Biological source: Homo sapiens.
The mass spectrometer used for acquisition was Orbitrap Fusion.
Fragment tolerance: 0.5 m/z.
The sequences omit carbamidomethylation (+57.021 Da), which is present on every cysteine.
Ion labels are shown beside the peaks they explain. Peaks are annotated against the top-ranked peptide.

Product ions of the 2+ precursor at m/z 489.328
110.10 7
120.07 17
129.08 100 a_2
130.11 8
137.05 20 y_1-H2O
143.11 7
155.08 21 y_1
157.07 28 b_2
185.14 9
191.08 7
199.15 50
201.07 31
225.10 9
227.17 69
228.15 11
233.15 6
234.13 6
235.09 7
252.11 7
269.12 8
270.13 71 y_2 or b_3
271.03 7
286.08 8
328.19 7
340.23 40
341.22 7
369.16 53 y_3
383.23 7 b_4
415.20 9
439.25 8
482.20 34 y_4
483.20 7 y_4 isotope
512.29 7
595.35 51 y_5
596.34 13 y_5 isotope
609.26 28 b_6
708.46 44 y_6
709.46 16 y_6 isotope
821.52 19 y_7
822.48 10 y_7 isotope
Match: GVILLIVDK[Label:13C(6)15N(2)] (0.99)
Modifications: a heavy SILAC label on K9; Chemical formula: C40[13C]6H84N8[15N]2O12; Theoretical neutral mass: 976.6412 Da; Explained intensity: 60%; Cleavages seen: 6 of 8; Taxon: Homo sapiens